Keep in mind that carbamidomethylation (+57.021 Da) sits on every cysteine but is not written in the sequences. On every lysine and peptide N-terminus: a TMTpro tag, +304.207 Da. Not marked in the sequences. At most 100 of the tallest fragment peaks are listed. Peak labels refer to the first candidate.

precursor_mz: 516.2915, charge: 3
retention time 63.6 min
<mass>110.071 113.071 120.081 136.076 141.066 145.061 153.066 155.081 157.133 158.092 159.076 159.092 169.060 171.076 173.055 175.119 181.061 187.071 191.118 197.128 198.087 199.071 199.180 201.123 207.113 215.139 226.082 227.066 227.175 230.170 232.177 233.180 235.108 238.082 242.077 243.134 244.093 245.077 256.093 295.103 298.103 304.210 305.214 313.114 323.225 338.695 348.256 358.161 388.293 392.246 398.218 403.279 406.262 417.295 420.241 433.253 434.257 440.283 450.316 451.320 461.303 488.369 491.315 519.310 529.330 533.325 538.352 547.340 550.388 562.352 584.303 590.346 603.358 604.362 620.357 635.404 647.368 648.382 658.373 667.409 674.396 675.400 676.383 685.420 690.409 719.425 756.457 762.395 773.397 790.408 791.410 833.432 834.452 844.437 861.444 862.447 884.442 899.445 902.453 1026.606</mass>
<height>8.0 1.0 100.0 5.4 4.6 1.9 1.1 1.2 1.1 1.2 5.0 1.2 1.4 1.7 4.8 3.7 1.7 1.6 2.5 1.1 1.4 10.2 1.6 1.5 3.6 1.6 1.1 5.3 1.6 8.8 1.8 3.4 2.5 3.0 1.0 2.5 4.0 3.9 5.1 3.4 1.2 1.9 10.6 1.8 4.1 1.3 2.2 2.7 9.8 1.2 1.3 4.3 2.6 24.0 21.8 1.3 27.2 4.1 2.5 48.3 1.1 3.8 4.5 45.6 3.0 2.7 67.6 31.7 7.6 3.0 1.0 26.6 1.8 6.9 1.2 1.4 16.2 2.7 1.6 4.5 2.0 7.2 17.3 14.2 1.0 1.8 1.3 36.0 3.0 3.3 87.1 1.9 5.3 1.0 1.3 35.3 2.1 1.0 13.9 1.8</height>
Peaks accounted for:
  451.32 y1
  538.35 y2
  685.42 y3
  756.46 y4
  434.26 b1
  547.34 b2
  676.38 b3
  791.41 b4
  862.45 b5
  667.41 y3-H2O
  529.33 b2-H2O
  658.37 b3-H2O
  773.40 b4-H2O
  844.44 b5-H2O
  406.26 a1
  648.38 a3
  834.45 a5
  159.08 internal DA-CO
  187.07 internal DA
  207.11 internal FS-CO
  215.14 internal LE-CO
  227.07 internal ED-H2O
  235.11 internal FS
  243.13 internal LE
  245.08 internal ED
  358.16 internal LED
  120.08 F immonium
  305.21 cleaved tag
Candidate peptides:
1) ELEDAFSK	0.99
Mass error: -0.6 ppm | Neutral mass: 1545.853 Da | Order not shown by the fragments: none

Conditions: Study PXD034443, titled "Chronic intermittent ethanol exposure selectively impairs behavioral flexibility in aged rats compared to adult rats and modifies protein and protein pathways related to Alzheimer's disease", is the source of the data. Derived from Rattus norvegicus. The sample: material: hippocampus; time: young adult (8 weeks old at start); tmt mix: ethanol gavage and water gavage rats; fraction: 20. Proteins were subjected to digestion with trypsin. Run on Q Exactive HF.